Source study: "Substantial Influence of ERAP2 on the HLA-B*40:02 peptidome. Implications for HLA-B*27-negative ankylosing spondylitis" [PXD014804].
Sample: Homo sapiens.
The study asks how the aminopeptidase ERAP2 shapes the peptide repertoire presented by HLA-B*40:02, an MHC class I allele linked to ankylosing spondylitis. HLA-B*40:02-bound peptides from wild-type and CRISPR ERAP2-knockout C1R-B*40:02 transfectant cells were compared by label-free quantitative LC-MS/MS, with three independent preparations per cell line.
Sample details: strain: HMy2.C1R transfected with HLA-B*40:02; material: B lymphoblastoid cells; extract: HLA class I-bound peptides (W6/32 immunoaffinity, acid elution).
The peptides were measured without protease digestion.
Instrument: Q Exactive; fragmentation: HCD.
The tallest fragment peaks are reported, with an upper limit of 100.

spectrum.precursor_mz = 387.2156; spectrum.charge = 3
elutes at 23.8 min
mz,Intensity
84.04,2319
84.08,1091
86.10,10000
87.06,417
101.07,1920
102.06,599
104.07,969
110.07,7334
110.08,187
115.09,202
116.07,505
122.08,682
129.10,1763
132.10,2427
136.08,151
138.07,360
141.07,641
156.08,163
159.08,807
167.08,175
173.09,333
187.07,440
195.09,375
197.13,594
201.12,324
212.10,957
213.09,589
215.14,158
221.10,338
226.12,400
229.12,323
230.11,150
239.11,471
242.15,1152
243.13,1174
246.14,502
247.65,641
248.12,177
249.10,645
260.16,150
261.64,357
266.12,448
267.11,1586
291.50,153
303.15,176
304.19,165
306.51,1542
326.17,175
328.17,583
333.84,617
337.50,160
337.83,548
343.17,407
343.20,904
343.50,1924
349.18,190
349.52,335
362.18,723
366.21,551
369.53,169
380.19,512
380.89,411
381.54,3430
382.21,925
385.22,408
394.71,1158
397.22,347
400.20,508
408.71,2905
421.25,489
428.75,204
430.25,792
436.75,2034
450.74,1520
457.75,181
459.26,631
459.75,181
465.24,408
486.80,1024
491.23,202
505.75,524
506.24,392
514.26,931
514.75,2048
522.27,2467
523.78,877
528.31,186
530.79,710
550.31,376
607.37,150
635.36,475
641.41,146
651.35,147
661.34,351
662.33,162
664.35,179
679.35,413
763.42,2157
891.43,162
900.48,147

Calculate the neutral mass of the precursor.
That works out to 1158.625 Da: (m/z − 1.00728) × 3.

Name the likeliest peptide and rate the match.
1. VERHIQHQL	99%

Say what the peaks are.
84.04,E-H2O immonium
86.10,L/I immonium
101.07,Q immonium
102.06,E immonium
110.07,H immonium
132.10,y1
201.12,a2
229.12,b2
242.15,y2-H2O
243.13,y2-NH3
260.16,y2
261.64,b4²⁺
266.12,int(QH)
380.19,y3-NH3
381.54,prec-NH3³⁺
382.21,b6²⁺
385.22,b3
397.22,y3
450.74,b7²⁺
457.75,y7-NH3²⁺
522.27,b4
530.79,y8²⁺
607.37,a5
635.36,b5
763.42,b6
900.48,b7

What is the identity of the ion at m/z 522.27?
m/z 522.27 is identified as b4, representing the first 4 residues (VERH), charge 1+.

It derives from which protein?
KAT8 regulatory NSL complex subunit 1 (KANSL1, Q7Z3B3), residues 313 to 321.